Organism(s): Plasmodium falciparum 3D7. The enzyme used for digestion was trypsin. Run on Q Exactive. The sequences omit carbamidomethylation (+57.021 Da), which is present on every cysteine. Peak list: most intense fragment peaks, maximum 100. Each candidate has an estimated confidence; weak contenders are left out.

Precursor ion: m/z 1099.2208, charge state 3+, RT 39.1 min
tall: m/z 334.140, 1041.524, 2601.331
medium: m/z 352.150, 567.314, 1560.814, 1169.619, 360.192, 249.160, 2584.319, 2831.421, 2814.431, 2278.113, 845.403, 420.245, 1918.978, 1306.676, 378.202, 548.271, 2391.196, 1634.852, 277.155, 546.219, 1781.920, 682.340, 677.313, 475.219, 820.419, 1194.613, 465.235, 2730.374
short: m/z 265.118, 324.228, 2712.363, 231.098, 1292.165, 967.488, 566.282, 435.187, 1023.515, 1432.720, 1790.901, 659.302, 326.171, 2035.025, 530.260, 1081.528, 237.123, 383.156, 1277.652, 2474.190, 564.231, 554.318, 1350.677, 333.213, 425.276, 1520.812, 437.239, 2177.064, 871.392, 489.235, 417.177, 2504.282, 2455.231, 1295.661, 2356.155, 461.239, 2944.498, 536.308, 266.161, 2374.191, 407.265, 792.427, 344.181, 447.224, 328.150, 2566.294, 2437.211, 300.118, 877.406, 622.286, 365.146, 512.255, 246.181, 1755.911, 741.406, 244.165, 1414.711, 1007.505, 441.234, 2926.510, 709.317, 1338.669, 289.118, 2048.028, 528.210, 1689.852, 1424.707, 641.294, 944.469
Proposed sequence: STYLTEPILTEEHFNLTHKPVYDFSSVK, near certain
Formula: C152H227N35O47
Matched intensity: 73%
Bonds covered: 23 of 27
Protein: High molecular weight rhoptry protein 2 (RhopH2, C0H571)
Organism: Plasmodium falciparum
Order taken from the database: S1-Y3, L16-T17, V27-K28
Identified fragments: 231.098 int. TE | 237.123 int. TY-CO | 246.181 y2 | 249.160 int. YL-CO | 265.118 int. TY | 266.161 int. HK | 277.155 int. YL | 324.228 int. PIL | 326.171 int. LTE-H2O | 328.150 int. TEP | 333.213 y3 | 334.140 b3-H2O | 344.181 int. LTE | 352.150 b3 | 360.192 int. PVY | 378.202 int. TYL | 420.245 y4 | 425.276 int. PILT | 437.239 a4 | 441.234 int. LTEP | 447.224 b4-H2O | 465.235 b4 | 475.219 int. PVYD | 512.255 y9-H2O^2+ | 548.271 b5-H2O | 554.318 int. PILTE | 566.282 b5 | 567.314 y5 | 622.286 int. PVYDF | 677.313 b6-H2O | 682.340 y6 | 709.317 int. PVYDFS | 845.403 y7 | 944.469 y8 | 1023.515 y9-H2O | 1041.524 y9 | 1169.619 y10 | 1292.165 y22-H2O^2+ | 1306.676 y11 | 1520.812 y13 | 1634.852 y14 | 1781.920 y15 | 1918.978 y16 | 2048.028 y17 | 2177.064 y18 | 2278.113 y19 | 2391.196 y20 | 2504.282 y21 | 2584.319 y22-NH3 | 2601.331 y22 | 2730.374 y23 | 2831.421 y24 | 2926.510 y25-H2O | 2944.498 y25